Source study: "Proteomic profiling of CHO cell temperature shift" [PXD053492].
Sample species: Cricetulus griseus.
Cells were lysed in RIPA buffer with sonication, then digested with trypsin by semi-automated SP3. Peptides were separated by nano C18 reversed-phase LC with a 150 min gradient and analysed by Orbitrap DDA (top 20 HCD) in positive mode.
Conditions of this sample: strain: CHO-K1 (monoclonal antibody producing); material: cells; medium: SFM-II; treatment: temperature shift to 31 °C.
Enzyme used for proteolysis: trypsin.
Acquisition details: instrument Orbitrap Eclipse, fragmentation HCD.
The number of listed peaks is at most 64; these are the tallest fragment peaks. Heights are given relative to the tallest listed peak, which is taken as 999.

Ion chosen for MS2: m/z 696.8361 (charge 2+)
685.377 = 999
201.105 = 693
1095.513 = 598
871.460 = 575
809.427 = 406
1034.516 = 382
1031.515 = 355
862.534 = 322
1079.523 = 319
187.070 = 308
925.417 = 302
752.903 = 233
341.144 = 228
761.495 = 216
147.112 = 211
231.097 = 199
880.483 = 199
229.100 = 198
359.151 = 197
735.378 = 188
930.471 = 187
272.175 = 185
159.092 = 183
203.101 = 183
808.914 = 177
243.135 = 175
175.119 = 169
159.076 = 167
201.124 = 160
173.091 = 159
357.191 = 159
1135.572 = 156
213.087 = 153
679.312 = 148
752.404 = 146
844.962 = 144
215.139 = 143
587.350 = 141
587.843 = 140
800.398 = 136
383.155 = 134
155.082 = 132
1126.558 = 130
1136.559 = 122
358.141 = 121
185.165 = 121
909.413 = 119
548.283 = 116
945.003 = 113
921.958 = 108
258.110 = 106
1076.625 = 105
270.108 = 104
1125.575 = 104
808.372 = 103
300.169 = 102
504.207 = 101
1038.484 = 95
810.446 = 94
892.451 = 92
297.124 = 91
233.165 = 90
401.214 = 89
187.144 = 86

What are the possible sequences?
DAATYWPLNWR, firm, 99%

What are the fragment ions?
y5 685.377 | y6 871.460 | y7 1034.516 | b2 187.070 | b4-H2O 341.144 | b4 359.151 | imm(W) 159.092 | y1 175.119 | a2 159.076 | y8 1135.572 | b3 258.110 | b5-H2O 504.207

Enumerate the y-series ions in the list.
y1, y5, y6, y7 and y8.